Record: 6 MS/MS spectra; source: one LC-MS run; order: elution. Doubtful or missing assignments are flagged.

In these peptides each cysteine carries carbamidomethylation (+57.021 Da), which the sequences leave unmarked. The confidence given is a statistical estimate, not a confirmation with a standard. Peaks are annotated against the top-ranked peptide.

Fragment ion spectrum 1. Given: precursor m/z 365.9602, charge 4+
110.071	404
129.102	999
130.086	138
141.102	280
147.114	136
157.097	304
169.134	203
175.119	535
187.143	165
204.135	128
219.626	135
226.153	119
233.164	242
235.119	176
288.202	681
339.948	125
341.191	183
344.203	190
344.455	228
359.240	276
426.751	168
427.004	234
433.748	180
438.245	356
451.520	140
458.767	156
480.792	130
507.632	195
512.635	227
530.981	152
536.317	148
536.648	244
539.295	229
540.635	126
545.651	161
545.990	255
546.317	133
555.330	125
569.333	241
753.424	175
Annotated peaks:
m/z 129.102: y1-H2O
m/z 110.071: imm(H)
m/z 438.245: y4
m/z 157.097: a2
m/z 539.295: y5
m/z 344.455: y13(4+) M+1
m/z 344.203: y13(4+)
m/z 341.191: y3
m/z 753.424: y7
m/z 130.086: y1-NH3
m/z 147.114: y1
m/z 219.626: y4(2+)
m/z 204.135: y2
Call: SPAKPVQTITPHGK (confidence 90%)
PTMs: none; Formula: C65H109N19O19; Matched intensity: 38%; Backbone bonds with an ion: 7 of 13

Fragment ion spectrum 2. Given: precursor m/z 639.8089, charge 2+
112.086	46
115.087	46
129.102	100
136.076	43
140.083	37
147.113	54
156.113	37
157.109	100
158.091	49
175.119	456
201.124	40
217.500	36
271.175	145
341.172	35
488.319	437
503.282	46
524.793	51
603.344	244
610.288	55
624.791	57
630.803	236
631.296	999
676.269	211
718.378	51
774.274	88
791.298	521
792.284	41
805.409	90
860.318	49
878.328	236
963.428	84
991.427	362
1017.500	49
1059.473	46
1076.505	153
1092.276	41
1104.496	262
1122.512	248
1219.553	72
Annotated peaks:
m/z 631.296: prec-NH3(2+)
m/z 791.298: b7
m/z 175.119: y1
m/z 488.319: y4
m/z 991.427: b9
m/z 1104.496: b10
m/z 1122.512: y10
m/z 603.344: y5
m/z 630.803: prec-H2O(2+)
m/z 878.328: b8
m/z 676.269: b6
m/z 1076.505: a10
m/z 271.175: y2-NH3
m/z 157.109: y1-H2O
m/z 805.409: y7
m/z 774.274: b7-NH3
m/z 718.378: y6
m/z 158.091: y1-NH3
m/z 860.318: b8-H2O
m/z 112.086: imm(R-NH3)
m/z 201.124: internal SI
Call: RMGESDDSILR (confidence 99%)
PTMs: none; Formula: C50H87N17O20S; Matched intensity: 84%; Backbone bonds with an ion: 8 of 10

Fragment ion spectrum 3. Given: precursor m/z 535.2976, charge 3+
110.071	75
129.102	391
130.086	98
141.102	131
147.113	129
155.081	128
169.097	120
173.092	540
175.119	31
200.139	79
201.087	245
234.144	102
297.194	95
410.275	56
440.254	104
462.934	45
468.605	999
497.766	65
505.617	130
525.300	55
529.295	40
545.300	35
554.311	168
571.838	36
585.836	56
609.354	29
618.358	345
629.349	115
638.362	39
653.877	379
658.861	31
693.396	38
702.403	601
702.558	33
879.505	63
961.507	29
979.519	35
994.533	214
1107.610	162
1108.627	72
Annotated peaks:
m/z 468.605: y13(3+)
m/z 702.403: y13(2+)
m/z 173.092: a2
m/z 129.102: y1-H2O
m/z 653.877: y12(2+)
m/z 618.358: y11(2+)
m/z 201.087: b2
m/z 994.533: y9
m/z 554.311: y10(2+)
m/z 1107.610: y10
m/z 141.102: internal PA-CO
m/z 147.113: y1
m/z 169.097: internal PA
m/z 440.254: y8(2+)
m/z 234.144: y2
m/z 130.086: y1-NH3
m/z 297.194: internal PAK
m/z 200.139: internal AK
m/z 497.766: y9(2+)
m/z 879.505: y8
m/z 410.275: internal PAKI
m/z 525.300: internal PAKID
m/z 529.295: prec-H2O(3+)
m/z 693.396: y13-H2O(2+)
m/z 545.300: y10-H2O(2+)
m/z 609.354: y11-H2O(2+)
Call: AEPAKIDAFRASLSK (confidence 99%)
PTMs: none; Formula: C71H118N20O22; Matched intensity: 86%; Backbone bonds with an ion: 8 of 14; Species: Mus musculus

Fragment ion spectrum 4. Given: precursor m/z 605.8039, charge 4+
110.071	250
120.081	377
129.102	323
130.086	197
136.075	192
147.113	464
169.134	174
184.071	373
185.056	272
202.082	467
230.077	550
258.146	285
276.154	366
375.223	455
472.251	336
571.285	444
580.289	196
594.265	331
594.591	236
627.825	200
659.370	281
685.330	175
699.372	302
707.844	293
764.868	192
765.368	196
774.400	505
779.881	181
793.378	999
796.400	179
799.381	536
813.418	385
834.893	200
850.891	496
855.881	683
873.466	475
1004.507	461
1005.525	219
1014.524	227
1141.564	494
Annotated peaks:
m/z 147.113: y1
m/z 813.418: y7
m/z 120.081: imm(F)
m/z 472.251: y4
m/z 129.102: y1-H2O
m/z 699.372: y6
m/z 110.071: imm(H)
m/z 130.086: y1-NH3
m/z 136.075: imm(Y)
m/z 796.400: y7-NH3
Call: NPEITTNRFYGSQVNNISHTK (confidence 60%)
Probable co-eluting peptide: NDGNCIHMVDNGIVEK (3+), giving b2 230.077, y2 276.154, y3 375.223, y6 659.370, y7 774.400, y8 873.466, y9 1004.507, y10 1141.564

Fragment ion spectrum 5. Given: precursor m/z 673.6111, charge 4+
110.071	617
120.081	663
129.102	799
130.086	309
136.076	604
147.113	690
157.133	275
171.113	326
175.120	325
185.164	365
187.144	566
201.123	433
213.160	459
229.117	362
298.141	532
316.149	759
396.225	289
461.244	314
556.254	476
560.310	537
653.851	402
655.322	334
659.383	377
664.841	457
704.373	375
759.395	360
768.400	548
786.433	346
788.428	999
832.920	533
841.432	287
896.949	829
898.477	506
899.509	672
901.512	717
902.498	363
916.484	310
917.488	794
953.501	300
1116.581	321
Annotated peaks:
m/z 896.949: b16(2+)
m/z 129.102: a2
m/z 147.113: y1
m/z 120.081: imm(F)
m/z 110.071: imm(H)
m/z 768.400: b14(2+)
m/z 832.920: b15(2+)
m/z 556.254: b5
m/z 653.851: b12(2+)
m/z 704.373: b13(2+)
m/z 759.395: b14-H2O(2+)
m/z 130.086: y1-NH3
m/z 953.501: b17(2+)
m/z 396.225: internal PNLA
Call: VGHFDPVTRSPLTQEQLIPNLAMK (confidence 90%)
PTMs: none; Formula: C120H195N33O35S; Matched intensity: 37%; Backbone bonds with an ion: 8 of 23

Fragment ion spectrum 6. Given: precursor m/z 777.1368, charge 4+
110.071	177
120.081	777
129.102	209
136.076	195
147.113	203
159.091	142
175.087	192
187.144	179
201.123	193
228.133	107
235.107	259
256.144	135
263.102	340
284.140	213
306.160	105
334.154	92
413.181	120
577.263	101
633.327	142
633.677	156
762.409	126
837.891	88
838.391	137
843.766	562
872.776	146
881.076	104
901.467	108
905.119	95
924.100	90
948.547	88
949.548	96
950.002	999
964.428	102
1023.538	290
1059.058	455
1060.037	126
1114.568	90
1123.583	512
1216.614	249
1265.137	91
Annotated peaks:
m/z 950.002: y17(2+)
m/z 120.081: imm(F)
m/z 843.766: y22(3+)
m/z 1123.583: y20(2+)
m/z 1059.058: y19(2+)
m/z 263.102: b2
m/z 1023.538: y18(2+)
m/z 235.107: a2
m/z 1216.614: y21(2+)
m/z 284.140: internal PW
m/z 129.102: y1-H2O
m/z 147.113: y1
m/z 136.076: imm(Y)
m/z 201.123: internal SL
m/z 633.677: y17(3+)
m/z 872.776: y23(3+)
m/z 159.091: imm(W)
m/z 256.144: internal PW-CO
m/z 413.181: internal PWE
m/z 901.467: y16(2+)
m/z 228.133: internal LN
m/z 577.263: b5
m/z 1265.137: y22(2+)
m/z 1114.568: y20-H2O(2+)
Call: FDLNSPWEAFPAYRQPPESLKLEAGDK (confidence 90%)
PTMs: none; Formula: C143H209N35O43; Matched intensity: 77%; Backbone bonds with an ion: 10 of 26; Species: Mus musculus

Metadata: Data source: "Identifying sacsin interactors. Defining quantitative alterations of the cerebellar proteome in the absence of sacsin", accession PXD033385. Species in the dataset: Homo sapiens and Mus musculus. Sample details: strain: C57BL/6; material: cerebellum; genotype: wild type; extract: whole tissue lysate (8 M urea); method: Orbitrap Exploris 480. Proteins were proteolysed with trypsin. The spectra were recorded with HCD fragmentation.